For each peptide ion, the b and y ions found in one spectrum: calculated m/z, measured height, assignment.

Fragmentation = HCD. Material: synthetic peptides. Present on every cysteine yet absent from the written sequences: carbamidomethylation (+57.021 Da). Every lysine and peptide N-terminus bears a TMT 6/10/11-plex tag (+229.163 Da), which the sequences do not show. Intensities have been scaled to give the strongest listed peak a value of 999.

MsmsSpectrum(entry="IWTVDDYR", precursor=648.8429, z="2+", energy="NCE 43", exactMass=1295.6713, masses=[175.119,338.182,343.254,453.209,529.334,630.381,729.450,768.352,844.477,954.432,959.504], heights=[240,999,250,90,80,70,10,10,40,30,50], label=["y1","y2","b1","y3","b2","b3","b4","y6","b5","y7","b6"])

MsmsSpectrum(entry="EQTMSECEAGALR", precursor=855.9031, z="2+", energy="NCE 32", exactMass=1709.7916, masses=[175.119,288.203,359.213,416.262,487.299,588.319,616.341,719.360,776.372,806.392,905.415,935.434,992.447,1095.465,1123.487,1224.507,1295.545,1352.593,1423.603,1536.687], heights=[999,90,679,70,689,360,80,330,390,270,120,470,350,240,220,779,200,759,310,300], label=["y1","y2","b1","y4","y5","b3","y6","b4","y7","b5","y8","b6","y9","b7","y10","b8","b9","y12","b11","b12"])

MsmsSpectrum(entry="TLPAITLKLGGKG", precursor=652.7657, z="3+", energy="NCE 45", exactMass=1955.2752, masses=[331.218,433.297,444.302,490.319,509.345,541.355,547.340,565.887,612.392,616.411,648.936,660.424,672.953,708.471,725.476,756.997,813.540,826.524,939.608,1017.682,1130.766,1231.814], heights=[999,60,579,140,50,50,440,50,250,90,50,350,30,30,130,150,20,80,30,60,40,60], label=["b1","y2","b2","y3","y6++","b3","y4","y7++","b4","y8++","b8++","y5","y9++","y10++","b5","y11++","y12++","b6","b7","y6","y7","y8"])

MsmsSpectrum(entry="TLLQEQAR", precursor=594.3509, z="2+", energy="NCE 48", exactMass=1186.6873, masses=[175.119,246.156,331.218,374.215,444.302,503.257,557.386,631.316,685.445,744.400,814.487,857.484], heights=[779,150,939,150,999,40,420,30,130,30,30,20], label=["y1","y2","b1","y3","b2","y4","b3","y5","b4","y6","b5","y7"])

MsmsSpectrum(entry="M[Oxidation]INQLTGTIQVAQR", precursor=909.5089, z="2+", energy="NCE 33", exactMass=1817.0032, masses=[175.119,303.178,374.215,377.206,473.283,490.290,601.342,604.333,714.426,732.391,815.473,845.475,872.495,946.523,973.543,1086.627,1214.685,1328.728,1441.812], heights=[999,200,433,799,166,233,233,133,166,200,100,233,566,100,666,366,200,333,233], label=["y1","y2","y3","b1","y4","b2","y5","b3","y6","b4","y7","b5","y8","b6","y9","y10","y11","y12","y13"])

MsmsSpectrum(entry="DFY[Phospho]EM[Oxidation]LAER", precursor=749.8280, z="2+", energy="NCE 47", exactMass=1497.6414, masses=[175.119,304.162,345.197,375.199,488.283,492.266,735.295,864.338], heights=[999,150,829,220,170,539,330,350], label=["y1","y2","b1","y3","y4","b2","b3","b4"])

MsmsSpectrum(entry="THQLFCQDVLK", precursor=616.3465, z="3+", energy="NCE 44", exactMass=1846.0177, masses=[234.642,298.671,331.218,355.213,376.276,428.748,468.277,489.360,588.428,596.335,703.455,709.419,831.514,856.488,991.544], heights=[80,999,180,200,420,20,599,350,120,310,80,100,20,30,10], label=["b2++","b3++","b1","b4++","y1","b5++","b2","y2","y3","b3","y4","b4","y5","b5","y6"])

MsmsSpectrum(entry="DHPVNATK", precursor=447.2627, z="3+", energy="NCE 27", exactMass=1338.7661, masses=[241.632,290.158,339.692,345.197,376.276,396.714,429.766,432.232,477.323,482.256,548.361,662.403,678.377,761.472], heights=[70,110,460,60,210,340,280,180,290,979,240,999,50,60], label=["b2++","b3++","b4++","b1","y1","b5++","y6++","b6++","y2","b2","y3","y4","b4","y5"])